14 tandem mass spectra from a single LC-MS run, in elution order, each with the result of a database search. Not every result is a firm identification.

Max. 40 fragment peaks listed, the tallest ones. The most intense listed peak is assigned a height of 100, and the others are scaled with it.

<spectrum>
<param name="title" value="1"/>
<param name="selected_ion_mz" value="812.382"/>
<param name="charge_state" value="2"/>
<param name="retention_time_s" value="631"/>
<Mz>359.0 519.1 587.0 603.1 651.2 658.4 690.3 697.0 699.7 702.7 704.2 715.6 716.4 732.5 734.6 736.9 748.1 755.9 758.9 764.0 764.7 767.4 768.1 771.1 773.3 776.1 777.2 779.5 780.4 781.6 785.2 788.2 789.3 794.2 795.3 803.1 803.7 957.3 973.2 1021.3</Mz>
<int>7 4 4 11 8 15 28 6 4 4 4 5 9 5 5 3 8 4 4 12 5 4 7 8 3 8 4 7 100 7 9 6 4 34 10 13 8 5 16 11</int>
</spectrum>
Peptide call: no confident match

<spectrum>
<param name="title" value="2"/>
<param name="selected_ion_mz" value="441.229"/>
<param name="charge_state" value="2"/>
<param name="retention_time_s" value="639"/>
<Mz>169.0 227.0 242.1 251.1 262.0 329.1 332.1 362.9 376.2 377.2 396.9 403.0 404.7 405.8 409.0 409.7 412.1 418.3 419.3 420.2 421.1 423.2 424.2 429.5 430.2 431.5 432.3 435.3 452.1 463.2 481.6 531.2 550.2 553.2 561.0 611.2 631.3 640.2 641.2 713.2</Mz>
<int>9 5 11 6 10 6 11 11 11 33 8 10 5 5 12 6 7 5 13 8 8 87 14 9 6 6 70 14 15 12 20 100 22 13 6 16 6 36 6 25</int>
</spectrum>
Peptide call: no reliable match

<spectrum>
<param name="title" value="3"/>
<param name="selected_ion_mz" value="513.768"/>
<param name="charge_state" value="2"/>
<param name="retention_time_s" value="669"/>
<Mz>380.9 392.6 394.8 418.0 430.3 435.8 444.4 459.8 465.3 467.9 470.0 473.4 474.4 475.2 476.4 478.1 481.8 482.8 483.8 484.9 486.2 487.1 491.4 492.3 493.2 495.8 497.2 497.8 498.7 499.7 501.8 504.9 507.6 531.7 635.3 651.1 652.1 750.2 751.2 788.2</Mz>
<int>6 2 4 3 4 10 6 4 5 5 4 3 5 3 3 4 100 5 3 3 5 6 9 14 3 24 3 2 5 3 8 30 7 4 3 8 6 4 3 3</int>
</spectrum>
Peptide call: no peptide assigned

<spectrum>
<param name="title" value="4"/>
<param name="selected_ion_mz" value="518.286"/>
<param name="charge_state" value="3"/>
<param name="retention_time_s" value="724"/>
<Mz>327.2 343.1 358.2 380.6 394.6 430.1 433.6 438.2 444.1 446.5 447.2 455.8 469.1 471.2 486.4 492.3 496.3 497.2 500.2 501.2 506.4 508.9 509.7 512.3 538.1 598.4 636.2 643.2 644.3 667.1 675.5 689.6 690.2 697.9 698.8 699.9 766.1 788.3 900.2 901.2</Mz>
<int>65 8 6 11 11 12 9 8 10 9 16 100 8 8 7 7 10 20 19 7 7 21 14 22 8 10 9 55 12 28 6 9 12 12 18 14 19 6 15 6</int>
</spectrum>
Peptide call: (tmt)-QIGDQEGPRPAR (0.70)
Annotation: 327.2 is y6 2+ | 343.1 is y3 | 358.2 is b1 | 455.8 is y8 2+ | 471.2 is b2 | 512.3 is p-H2O 3+ | 598.4 is y11 2+ | 643.2 is b4 | 644.3 is b4 isotope | 690.2 is b11 2+

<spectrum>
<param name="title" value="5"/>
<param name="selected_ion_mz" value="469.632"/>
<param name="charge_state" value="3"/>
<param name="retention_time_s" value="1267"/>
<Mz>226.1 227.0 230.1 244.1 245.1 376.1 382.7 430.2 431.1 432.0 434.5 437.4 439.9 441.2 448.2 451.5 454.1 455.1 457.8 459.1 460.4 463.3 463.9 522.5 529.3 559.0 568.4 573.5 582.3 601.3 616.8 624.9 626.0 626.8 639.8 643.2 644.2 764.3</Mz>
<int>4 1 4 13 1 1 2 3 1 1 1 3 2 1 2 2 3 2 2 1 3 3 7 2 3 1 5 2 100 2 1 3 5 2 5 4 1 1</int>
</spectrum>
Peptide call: unknown

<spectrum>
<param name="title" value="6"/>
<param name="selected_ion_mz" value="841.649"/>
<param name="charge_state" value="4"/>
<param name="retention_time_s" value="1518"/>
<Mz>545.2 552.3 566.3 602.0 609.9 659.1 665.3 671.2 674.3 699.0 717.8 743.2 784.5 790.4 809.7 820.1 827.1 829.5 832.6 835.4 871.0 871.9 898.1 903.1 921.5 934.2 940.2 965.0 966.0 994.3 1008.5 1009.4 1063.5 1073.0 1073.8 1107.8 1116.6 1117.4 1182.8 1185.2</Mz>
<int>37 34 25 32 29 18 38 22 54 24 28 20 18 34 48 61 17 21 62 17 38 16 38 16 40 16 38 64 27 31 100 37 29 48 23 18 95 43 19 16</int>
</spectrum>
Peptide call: no confident match

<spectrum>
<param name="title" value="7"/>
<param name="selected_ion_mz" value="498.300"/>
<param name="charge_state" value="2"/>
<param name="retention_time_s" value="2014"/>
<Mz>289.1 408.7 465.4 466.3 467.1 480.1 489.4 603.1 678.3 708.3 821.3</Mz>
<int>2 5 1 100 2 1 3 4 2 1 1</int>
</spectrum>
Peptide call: not identified

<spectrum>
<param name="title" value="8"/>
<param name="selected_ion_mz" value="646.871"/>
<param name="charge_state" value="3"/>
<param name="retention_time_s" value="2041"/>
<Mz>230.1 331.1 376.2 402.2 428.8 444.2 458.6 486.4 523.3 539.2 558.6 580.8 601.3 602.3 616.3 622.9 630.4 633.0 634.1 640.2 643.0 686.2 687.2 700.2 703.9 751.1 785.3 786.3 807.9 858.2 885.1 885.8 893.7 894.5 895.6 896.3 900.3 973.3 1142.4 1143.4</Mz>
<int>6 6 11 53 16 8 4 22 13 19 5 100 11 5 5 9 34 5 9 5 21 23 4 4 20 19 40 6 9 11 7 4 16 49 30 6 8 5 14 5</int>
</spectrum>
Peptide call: unassigned

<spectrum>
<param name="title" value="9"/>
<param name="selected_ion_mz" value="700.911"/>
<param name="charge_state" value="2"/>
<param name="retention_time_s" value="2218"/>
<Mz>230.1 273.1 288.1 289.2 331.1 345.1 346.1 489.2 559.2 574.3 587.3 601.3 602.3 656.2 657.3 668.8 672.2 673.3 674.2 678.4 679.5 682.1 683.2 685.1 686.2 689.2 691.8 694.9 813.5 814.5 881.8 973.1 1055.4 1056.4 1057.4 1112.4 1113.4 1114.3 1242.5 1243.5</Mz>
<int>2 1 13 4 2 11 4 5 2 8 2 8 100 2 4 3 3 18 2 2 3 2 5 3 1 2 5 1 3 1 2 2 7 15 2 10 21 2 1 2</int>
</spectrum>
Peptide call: not identified

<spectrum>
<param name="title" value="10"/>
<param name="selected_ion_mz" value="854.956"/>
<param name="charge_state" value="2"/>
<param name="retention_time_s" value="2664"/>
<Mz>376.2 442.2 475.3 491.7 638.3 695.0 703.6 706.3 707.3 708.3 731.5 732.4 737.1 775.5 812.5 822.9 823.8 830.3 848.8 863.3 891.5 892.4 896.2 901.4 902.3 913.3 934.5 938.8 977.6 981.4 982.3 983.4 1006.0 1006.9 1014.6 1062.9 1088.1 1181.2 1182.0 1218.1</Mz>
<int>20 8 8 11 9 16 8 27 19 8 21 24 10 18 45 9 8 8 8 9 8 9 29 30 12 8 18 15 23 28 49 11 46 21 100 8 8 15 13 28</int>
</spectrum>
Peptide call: no confident match

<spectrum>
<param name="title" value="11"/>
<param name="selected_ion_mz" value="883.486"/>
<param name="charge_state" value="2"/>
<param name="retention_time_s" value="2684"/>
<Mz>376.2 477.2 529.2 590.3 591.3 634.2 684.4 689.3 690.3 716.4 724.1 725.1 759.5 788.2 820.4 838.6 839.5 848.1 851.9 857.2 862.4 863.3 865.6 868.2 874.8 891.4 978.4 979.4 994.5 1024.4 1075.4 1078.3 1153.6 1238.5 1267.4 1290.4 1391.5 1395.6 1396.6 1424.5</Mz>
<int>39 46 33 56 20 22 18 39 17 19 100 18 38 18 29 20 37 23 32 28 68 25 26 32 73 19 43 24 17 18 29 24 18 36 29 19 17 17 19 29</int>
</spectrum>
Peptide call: not identified

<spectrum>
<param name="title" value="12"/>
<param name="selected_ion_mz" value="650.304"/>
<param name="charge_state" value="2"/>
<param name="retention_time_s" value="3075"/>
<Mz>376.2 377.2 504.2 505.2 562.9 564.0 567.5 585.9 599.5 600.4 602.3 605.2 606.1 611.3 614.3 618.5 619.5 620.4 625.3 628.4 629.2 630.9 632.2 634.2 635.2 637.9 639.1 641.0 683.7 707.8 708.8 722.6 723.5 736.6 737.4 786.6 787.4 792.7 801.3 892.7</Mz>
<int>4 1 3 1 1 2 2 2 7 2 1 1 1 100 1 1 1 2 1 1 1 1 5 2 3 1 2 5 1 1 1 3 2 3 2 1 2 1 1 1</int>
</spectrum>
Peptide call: no reliable match

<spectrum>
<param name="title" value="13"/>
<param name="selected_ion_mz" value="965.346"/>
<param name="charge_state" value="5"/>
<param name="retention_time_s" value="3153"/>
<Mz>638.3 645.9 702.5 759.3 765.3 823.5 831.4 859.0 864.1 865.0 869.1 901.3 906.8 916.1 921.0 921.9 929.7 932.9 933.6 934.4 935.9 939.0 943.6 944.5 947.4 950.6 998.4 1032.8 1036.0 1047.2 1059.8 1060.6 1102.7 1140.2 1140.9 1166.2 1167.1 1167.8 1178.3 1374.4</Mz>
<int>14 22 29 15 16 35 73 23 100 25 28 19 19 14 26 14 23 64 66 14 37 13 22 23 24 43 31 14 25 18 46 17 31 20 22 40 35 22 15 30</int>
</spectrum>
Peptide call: not identified

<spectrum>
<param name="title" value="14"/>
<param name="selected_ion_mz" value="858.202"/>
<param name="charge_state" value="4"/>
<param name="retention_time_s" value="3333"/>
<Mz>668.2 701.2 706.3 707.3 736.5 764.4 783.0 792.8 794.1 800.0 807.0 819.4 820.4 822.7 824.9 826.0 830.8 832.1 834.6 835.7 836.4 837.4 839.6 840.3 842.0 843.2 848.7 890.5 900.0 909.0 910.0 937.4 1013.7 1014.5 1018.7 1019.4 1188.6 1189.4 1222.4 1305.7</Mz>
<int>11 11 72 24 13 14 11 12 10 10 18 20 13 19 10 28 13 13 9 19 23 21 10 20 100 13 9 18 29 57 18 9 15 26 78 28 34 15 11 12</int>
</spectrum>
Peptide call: unassigned

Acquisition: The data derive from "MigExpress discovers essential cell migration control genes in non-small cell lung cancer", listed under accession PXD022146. Taxon: Homo sapiens. Sample conditions: material: cultured cells (cell lysate); medium: RPMI with 10% FBS. Protease: trypsin. These are CID spectra acquired on Orbitrap Fusion Lumos. Fragment tolerance: 0.5 m/z.